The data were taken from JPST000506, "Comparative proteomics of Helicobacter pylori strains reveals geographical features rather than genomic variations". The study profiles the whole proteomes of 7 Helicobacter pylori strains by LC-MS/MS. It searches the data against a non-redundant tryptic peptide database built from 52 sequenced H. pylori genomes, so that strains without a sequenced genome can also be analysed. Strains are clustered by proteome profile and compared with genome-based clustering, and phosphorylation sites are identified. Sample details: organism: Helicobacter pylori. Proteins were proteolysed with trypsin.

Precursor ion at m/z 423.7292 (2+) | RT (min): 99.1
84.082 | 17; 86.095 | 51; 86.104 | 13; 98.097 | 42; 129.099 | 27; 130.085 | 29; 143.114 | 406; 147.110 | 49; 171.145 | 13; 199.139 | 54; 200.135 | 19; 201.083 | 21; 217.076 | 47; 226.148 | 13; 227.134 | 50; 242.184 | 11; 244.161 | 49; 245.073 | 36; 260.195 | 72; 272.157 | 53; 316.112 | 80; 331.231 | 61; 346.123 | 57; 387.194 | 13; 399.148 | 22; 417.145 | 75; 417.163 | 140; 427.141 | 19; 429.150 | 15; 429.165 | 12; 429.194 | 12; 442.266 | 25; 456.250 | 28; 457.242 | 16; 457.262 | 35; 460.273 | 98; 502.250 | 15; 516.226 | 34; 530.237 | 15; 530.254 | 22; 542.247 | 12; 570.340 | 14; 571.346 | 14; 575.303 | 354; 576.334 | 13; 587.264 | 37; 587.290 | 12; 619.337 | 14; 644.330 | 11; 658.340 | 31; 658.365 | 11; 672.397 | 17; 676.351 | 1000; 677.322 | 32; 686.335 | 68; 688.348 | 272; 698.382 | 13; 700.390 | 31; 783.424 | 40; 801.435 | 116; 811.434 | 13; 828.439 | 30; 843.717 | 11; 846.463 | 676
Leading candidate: (cam)-ITDEAIK [fair, 80%]
Neutral mass: 845.444 Da
Fragment annotation: 86.10 L/I immonium, 130.09 y1-NH3, 147.11 y1, 242.18 y2-H2O, 244.16 a2, 245.07 int DE, 260.20 y2, 272.16 b2, 316.11 int DEA, 331.23 y3, 346.12 int TDE, 429.19 int DEAI, 442.27 y4-H2O, 460.27 y4, 516.23 b4, 575.30 y5, 587.26 b5, 658.34 y6-H2O, 676.35 y6